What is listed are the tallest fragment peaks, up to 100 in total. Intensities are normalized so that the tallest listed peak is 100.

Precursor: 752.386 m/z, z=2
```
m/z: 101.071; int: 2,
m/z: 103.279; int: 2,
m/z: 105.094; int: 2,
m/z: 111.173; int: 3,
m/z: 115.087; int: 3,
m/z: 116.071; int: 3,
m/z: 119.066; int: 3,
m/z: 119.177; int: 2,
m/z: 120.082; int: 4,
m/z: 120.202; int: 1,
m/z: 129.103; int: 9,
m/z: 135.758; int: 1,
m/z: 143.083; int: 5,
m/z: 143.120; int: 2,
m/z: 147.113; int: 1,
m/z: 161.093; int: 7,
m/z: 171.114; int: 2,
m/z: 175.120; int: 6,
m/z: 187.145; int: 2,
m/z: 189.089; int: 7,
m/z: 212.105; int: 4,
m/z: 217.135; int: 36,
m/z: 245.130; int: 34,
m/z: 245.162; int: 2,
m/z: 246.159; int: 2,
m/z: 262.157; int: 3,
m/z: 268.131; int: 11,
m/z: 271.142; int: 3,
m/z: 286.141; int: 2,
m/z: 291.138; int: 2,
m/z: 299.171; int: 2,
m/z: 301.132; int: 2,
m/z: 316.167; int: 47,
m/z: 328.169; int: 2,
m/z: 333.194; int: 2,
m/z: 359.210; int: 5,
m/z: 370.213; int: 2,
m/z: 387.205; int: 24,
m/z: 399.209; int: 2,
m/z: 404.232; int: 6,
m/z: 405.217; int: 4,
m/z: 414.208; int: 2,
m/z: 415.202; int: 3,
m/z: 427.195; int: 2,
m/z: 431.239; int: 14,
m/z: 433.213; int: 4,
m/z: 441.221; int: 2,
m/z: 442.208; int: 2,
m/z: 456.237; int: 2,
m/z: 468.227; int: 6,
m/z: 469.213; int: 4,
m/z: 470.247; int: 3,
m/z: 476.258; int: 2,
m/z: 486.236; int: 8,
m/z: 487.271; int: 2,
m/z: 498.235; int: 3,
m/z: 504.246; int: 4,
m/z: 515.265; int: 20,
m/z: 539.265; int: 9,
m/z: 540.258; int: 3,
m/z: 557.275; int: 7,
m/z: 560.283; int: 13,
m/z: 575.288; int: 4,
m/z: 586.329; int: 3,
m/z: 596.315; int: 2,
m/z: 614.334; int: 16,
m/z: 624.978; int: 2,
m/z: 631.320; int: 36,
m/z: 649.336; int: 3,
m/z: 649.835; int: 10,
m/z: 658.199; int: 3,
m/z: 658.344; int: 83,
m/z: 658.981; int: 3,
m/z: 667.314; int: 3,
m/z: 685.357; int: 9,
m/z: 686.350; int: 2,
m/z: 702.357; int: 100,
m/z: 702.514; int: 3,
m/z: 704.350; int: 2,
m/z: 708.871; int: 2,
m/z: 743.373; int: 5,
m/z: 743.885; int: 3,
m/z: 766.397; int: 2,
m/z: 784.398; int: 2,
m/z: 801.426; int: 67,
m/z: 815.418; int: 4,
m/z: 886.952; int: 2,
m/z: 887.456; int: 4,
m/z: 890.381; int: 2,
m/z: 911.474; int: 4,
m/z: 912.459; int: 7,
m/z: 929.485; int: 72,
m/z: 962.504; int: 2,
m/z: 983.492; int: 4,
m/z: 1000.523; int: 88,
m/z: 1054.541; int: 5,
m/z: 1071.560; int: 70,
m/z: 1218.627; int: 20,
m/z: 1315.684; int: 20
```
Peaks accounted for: y1 at 175.12, y2 at 246.16, y4 at 431.24, y5 at 560.28, y6 at 631.32, y7 at 702.36, y8 at 801.43, y9 at 929.49, y10 at 1000.52, y11 at 1071.56, y12 at 1218.63, y13 at 1315.68, y13²⁺ at 658.34, y14²⁺ at 708.87, b2 at 189.09, b3 at 286.14, b4 at 433.21, b5 at 504.25, b6 at 575.29, y4-NH3 at 414.21, y9-H2O at 911.47, y9-NH3 at 912.46, y9-H2O²⁺ at 456.24, y10-NH3 at 983.49, y11-NH3 at 1054.54, y13-H2O²⁺ at 649.34, y13-NH3²⁺ at 649.84, b3-H2O at 268.13, b4-H2O at 415.20, b5-H2O at 486.24, b6-H2O at 557.28, b8-H2O at 784.40, a2 at 161.09, a4 at 405.22, parent-H2O²⁺ at 743.37, AA-CO internal at 115.09, AA internal at 143.08, VA-CO internal at 143.12, VA internal at 171.11, PF-CO internal at 217.14, PF internal at 245.13, AAQ internal at 271.14, AQV internal at 299.17, PFA internal at 316.17, AAQV internal at 370.21, PFAA internal at 387.21, PFAAQ internal at 515.27, PFAAQV internal at 614.33, immonium Q at 101.07, immonium F at 120.08
Best candidate: STPFAAQVAAENAAR (almost certain, 99%)
Modified residues: none
Calculated monoisotopic mass: 1502.7478 Da
Intensity explained: 86%
Cleavages seen: 13 of 14
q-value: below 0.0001
Protein match: Small ribosomal subunit protein uS11 (rpsK, A0A4P6I3G5)
Protein positions: 57-71

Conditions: The sample: material: cells; genotype: wild type; treatment: electron donor: methanol; dose: 20 mM; medium: sulfate basal medium with cobalt and vitamin B12; time: mid-exponential phase. Enzyme used for proteolysis: trypsin. Instrument: Orbitrap Exploris 480; fragmentation: HCD.